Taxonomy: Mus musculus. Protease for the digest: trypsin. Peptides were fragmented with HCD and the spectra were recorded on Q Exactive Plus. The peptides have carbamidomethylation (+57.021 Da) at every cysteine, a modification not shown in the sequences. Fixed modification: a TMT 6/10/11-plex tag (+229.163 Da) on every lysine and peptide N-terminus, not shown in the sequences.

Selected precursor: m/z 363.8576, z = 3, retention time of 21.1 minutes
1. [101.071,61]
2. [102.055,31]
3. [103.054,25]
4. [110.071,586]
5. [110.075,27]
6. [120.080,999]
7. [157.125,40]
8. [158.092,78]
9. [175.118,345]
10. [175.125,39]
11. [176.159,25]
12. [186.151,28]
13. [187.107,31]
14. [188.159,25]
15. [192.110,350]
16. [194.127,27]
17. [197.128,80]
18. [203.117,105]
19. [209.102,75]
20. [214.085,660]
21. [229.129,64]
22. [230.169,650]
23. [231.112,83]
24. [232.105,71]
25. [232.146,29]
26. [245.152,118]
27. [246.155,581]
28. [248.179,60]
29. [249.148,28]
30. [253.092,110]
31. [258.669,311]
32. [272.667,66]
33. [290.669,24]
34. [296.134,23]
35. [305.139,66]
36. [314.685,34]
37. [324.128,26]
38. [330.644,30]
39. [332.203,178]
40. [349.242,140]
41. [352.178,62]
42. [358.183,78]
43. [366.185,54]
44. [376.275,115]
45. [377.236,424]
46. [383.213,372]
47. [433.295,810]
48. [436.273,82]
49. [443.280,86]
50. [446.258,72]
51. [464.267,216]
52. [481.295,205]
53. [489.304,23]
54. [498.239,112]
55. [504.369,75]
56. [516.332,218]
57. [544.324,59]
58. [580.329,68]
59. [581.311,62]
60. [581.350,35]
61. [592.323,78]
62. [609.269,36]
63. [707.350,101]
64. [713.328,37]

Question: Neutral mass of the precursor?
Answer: 1088.551 Da, i.e. (m/z − 1.00728) × 3.

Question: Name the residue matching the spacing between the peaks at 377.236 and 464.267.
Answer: The gap comes to 87.031. The residue that fits is serine (S), residue mass 87.032.

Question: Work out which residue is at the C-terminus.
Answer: Arginine, R.

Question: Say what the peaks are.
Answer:
- imm. F, 120.08
- whole tag, 230.17
- imm. H, 110.07
- y2, 246.16
- b1, 377.24
- y3, 383.21
- y3 2+, 192.11
- y1, 175.12
- b2, 464.27
- a1, 349.24
- y4, 498.24
- int(DH), 253.09
- b4, 707.35
- a2, 436.27
- b3, 592.32
- prec-NH3 3+, 358.18
- y1-NH3, 158.09
- int(HA), 209.10
- b2-H2O, 446.26
- y5-NH3 2+, 305.14
- y2-NH3, 229.13
- imm. Q, 101.07
- y3-NH3, 366.19
- y6, 713.33
- y5-NH3, 609.27
- int(DHA), 324.13

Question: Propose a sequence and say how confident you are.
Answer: FSQDHAR (99%)

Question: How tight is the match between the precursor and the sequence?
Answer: Computed m/z 363.8595, giving -5.2 ppm error.